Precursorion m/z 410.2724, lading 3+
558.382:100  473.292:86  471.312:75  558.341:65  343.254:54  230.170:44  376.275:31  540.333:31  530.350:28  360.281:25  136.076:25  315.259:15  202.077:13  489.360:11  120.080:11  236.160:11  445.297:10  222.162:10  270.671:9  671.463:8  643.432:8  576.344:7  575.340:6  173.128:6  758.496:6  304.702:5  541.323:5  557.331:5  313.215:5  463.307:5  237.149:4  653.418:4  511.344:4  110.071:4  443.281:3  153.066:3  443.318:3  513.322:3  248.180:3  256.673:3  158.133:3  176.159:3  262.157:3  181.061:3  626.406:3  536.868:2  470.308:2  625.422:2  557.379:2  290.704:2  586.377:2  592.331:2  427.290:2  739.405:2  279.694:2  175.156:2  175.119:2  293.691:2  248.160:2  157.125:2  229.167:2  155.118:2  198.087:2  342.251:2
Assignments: 376.275 [y1 +K(tmt)] | 445.297 [y2 +S(-h2o)] | 558.382 [y3 +L] | 279.694 [y3^2+] | 671.463 [y4 +L] | 758.496 [y5 +S] | 343.254 [b1 +(tmt)-I] | 471.312 [b2 +Q] | 558.341 [b3 +S] | 427.290 [y2-18] | 540.333 [b3-18] | 541.323 [b3-17] | 653.418 [b4-18] | 315.259 [a1] | 443.318 [a2] | 530.350 [a3] | 230.170 [whole tag]
Top hit: (tmt)-IQSLLS(-h2o)K(tmt) (85%)
Modifications: a TMT 6/10/11-plex tag on the N-terminus, dehydration on S6 and a TMT 6/10/11-plex tag on K7; Elemental formula: C51[13C]8H103N11[15N]2O14; Intensity explained: 60%; Bonds covered: 6 of 6; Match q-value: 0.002; From protein: Arginine--tRNA ligase (argS, A0A0N1KSB5); Protein positions: 597-603; Order not shown by the fragments: none

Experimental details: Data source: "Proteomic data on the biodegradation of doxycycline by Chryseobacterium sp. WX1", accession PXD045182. The analysed material came from Chryseobacterium sp. P567. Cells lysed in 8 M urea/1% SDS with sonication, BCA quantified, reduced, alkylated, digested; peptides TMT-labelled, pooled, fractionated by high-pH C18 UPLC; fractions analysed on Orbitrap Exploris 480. Conditions of this sample: strain: WX1; material: cells; time: 24 h; medium: doxycycline degradation medium. The digesting enzyme was trypsin. Mass spectrometer: Orbitrap Exploris 480. Fragmentation method: HCD.